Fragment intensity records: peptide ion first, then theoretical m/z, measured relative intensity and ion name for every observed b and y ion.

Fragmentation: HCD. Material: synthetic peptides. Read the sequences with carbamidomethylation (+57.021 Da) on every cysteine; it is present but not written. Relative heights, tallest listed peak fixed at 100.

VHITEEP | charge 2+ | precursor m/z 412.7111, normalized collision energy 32
116.0706,100 = y1
237.1346,46 = b2
245.1132,3 = y2
350.2187,25 = b3
451.2664,7 = b4
580.3090,8 = b5
709.3515,5 = b6

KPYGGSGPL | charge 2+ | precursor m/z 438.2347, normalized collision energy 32
132.1019,1 = y1
226.1550,5 = b2
229.1547,34 = y2
286.1761,4 = y3
324.1610,1 = b7++
372.6874,1 = b8++
389.2183,3 = b3
446.2398,2 = b4
487.2511,1 = y6
503.2613,2 = b5
590.2933,5 = b6
647.3148,100 = b7
650.3144,1 = y7
744.3675,1 = b8

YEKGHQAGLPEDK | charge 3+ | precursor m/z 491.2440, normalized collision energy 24
147.1128,16 = y1
244.6212,4 = y4++
262.1397,51 = y2
293.1132,27 = b2
301.1632,1 = y5++
308.1479,7 = b5++
372.1772,42 = b6++
391.1823,2 = y3
407.6957,39 = b7++
421.2082,2 = b3
429.2218,11 = y8++
436.2065,13 = b8++
488.2351,59 = y4
492.7485,36 = b9++
497.7513,2 = y9++
526.2620,16 = y10++
541.2749,5 = b10++
590.3094,100 = y11++
601.3192,4 = y5
605.7962,49 = b11++
615.2885,33 = b5
654.8307,36 = y12++
658.3406,43 = y6
663.3097,23 = b12++
729.3777,41 = y7
743.3471,1 = b6
814.3842,1 = b7
857.4363,4 = y8
871.4057,4 = b8
984.4897,17 = b9
1051.5167,1 = y10

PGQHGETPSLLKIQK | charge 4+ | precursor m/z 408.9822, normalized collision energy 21
147.1128,21 = y1
210.6031,55 = b4++
239.1139,12 = b5++
258.6788,11 = y4++
275.1714,9 = y2
303.6352,21 = b6++
315.2209,15 = y5++
354.1590,30 = b7++
371.7629,8 = y6++
388.2554,22 = y3
446.2014,81 = b9++
453.5858,11 = b13+++
463.8053,35 = y8++
496.2719,23 = b14+++
502.7434,41 = b10++
512.6229,100 = y14+++
514.3292,28 = y9++
516.3504,37 = y4
559.2855,16 = b11++
607.3611,40 = y11++
629.4344,24 = y5

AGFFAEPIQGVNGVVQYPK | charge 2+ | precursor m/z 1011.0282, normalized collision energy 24
244.1656,19 = y2
276.1343,6 = b3
407.2289,8 = y3
423.2027,10 = b4
494.2398,15 = b5
535.2875,4 = y4
623.2824,38 = b6
634.3559,7 = y5
699.8906,23 = y13++
764.4119,5 = y14++
790.4457,4 = y7
799.9305,4 = y15++
833.4192,8 = b8
873.4647,6 = y16++
904.4887,15 = y8
961.4778,10 = b9
975.5096,3 = y18++
1003.5571,6 = y9
1060.5786,23 = y10
1188.6372,15 = y11
1398.7739,100 = y13
1527.8165,14 = y14
1598.8536,7 = y15

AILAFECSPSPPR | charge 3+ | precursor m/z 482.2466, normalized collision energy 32
175.1190,32 = y1
185.1284,100 = b2
272.1717,15 = y2
277.1583,5 = y5++
298.2125,22 = b3
369.2245,19 = y3
400.6896,6 = y7++
456.2565,17 = y4
516.3181,4 = b5
538.7451,9 = y9++
553.3093,57 = y5
574.2637,6 = y10++
640.3413,37 = y6
800.3719,64 = y7
929.4146,40 = y8
1076.4829,15 = y9

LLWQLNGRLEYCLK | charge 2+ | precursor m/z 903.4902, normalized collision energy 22
147.1128,39 = y1
260.1969,56 = y2
420.2275,31 = y3
583.2908,73 = y4
773.8954,68 = b12++
790.4061,100 = y12++
1152.5830,34 = y9
1223.6896,75 = b10
1265.6671,36 = y10
1386.7528,51 = b11

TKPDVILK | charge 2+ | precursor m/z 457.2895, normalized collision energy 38
147.1128,41 = y1
230.1499,27 = b2
260.1969,35 = y2
342.7182,11 = y6++
373.2809,28 = y3
472.3493,28 = y4
587.3763,15 = y5
684.4291,100 = y6

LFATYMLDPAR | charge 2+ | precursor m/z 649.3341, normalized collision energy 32
175.1190,38 = y1
261.1598,52 = b2
332.1969,100 = b3
343.2088,97 = y3
458.2358,14 = y4
519.2579,7 = y9++
571.3198,23 = y5
702.3604,43 = y6
865.4236,31 = y7
966.4713,40 = y8
1037.5084,58 = y9

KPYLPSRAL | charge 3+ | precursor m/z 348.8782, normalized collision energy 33
132.1019,16 = y1
203.1390,3 = y2
226.1550,29 = b2
272.1661,20 = y5++
359.2401,9 = y3
389.2183,81 = b3
446.2722,73 = y4
502.3024,21 = b4
543.3250,100 = y5

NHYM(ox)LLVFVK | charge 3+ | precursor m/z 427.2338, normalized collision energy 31
147.1128,61 = y1
246.1812,44 = y2
252.1091,28 = b2
281.6076,22 = b4++
393.2496,47 = y3
415.1725,55 = b3
492.3181,85 = y4
562.2078,100 = b4
605.4021,21 = y5
675.2919,65 = b5
788.3760,6 = b6